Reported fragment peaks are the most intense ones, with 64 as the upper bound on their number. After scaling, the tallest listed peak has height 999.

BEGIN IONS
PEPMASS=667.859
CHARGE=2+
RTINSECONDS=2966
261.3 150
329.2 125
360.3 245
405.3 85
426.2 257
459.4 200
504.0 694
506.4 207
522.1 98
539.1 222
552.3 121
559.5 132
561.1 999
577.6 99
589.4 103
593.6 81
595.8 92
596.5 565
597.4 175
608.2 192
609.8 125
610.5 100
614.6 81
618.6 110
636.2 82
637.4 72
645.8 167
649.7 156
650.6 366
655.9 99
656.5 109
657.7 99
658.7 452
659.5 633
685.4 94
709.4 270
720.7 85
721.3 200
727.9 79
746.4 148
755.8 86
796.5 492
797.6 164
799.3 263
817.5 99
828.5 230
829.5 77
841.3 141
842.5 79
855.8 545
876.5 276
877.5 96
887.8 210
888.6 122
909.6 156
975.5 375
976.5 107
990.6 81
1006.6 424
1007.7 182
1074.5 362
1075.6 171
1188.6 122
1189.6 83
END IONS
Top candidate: [Acetyl]-GDNPLSIHVVNK
Confidence: near certain
Modified residues: acetylation on the N-terminus
Molecular formula: C58H95N17O19
Calculated monoisotopic mass: 1333.6990 Da
Matched intensity: 57%
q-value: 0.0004
Measured neutral mass: 1333.703 Da
Matched peaks: 261.3 is y2 | 329.2 is b3 | 360.3 is y3 | 426.2 is b4 | 459.4 is y4 | 504.0 is y9++ | 561.1 is y10++ | 596.5 is y5 | 597.4 is y5 M+1 | 608.2 is b6-H2O | 618.6 is y11++ | 658.7 is p-H2O++ | 709.4 is y6 | 721.3 is b7-H2O | 796.5 is y7 | 797.6 is y7 M+1 | 876.5 is b8 | 877.5 is b8 M+1 | 909.6 is y8 | 975.5 is b9 | 976.5 is b9 M+1 | 1006.6 is y9 | 1007.7 is y9 M+1 | 1074.5 is b10 | 1075.6 is b10 M+1 | 1188.6 is b11 | 1189.6 is b11 M+1

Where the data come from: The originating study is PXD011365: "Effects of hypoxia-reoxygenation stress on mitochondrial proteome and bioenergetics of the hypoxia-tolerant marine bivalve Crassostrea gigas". Species sampled: Magallana gigas. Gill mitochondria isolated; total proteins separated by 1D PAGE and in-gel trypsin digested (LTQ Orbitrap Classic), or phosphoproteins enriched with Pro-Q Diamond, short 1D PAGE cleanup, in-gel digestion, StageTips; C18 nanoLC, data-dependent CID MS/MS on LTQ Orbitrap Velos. Sample details: material: gill mitochondria. The proteins had been digested by trypsin. Method used for fragmentation: CID. MS2 resolution: low (0.5 m/z tolerance).